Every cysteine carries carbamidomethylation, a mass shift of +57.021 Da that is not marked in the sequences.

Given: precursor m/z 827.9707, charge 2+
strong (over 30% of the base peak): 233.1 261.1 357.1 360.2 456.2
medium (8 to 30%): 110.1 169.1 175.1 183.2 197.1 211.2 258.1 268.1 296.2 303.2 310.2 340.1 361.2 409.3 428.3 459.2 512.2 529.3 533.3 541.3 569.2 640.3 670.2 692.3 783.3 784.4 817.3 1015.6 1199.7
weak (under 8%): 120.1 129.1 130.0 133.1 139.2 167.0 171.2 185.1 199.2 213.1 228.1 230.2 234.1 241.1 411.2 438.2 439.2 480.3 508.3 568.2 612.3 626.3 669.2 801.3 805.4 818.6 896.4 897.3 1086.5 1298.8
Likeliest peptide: CPVVLAPLLYPEKR (confidence 99%)
PTMs: only the fixed ones | Elemental formula: C77H127N19O19S | Precursor mass error: -0.5 ppm | Share of listed intensity explained: 44% | Backbone bonds with an ion: 10 of 13 | Measured neutral mass: 1653.927 Da | Residues whose order the peaks leave open: C1-P2, P7-L8, P11-E12
Interpreted peaks: 133.1 = a1 | 175.1 = y1 | 230.2 = a2 | 241.1 = b2-17 | 258.1 = b2 | 303.2 = y2 | 340.1 = b3-17 | 357.1 = b3 | 428.3 = a4 | 438.2 = b4-18 | 439.2 = b4-17 | 456.2 = b4 | 508.3 = y8^2 | 512.2 = y4-17 | 529.3 = y4 | 541.3 = a5 | 569.2 = b5 | 612.3 = a6 | 640.3 = b6 | 692.3 = y5 | 805.4 = y6 | 1015.6 = y8 | 1086.5 = y9 | 1199.7 = y10 | 1298.8 = y11

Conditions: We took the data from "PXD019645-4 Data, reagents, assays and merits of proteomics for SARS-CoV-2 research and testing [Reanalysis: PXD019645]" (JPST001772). The peptides result from digestion with trypsin. Tandem mass spectra were obtained on Orbitrap Fusion Lumos. Expect fragment mass errors of up to 0.5 m/z.